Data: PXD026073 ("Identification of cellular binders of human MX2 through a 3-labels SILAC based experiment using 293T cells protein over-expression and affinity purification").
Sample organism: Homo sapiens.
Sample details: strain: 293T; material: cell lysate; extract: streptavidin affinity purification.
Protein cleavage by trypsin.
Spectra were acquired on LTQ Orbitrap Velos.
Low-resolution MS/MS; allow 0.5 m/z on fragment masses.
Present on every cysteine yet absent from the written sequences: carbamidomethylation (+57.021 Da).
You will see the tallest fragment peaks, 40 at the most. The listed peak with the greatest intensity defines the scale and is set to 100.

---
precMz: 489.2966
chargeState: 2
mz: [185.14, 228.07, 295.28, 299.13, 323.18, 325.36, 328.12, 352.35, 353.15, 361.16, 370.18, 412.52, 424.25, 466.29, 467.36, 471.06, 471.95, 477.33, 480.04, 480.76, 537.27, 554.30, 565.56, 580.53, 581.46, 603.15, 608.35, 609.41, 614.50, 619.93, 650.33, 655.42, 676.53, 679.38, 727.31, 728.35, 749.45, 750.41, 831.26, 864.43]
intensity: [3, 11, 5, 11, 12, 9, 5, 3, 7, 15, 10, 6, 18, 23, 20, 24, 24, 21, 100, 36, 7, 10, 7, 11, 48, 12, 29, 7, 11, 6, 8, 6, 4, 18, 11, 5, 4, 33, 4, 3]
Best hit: LNAALATPAK(+8) - 0.99
Modified residues: a heavy SILAC label on K10
Calculated mass: 976.5797 Da
Backbone bonds with an ion: 6 of 9
From protein: Midasin (MDN1, Q9NU22)
Residues: 4206-4215
Organism: Homo sapiens
Precursor neutral mass: 976.579 Da
Residues whose order the peaks leave open: L5-A6, P8-K10
Fragment assignments: 480.04 = parent-H2O(2+) | 750.41 = y(8) | 608.35 = y(6) | 466.29 = b(5)-NH3 | 477.33 = y(5)-H2O | 679.38 = y(7) | 424.25 = y(4) | 323.18 = y(3) | 228.07 = b(2) | 299.13 = b(3) | 370.18 = b(4) | 554.30 = b(6) | 353.15 = b(4)-NH3 | 609.41 = y(6) M+1 | 537.27 = b(6)-NH3 | 655.42 = b(7) | 864.43 = y(9)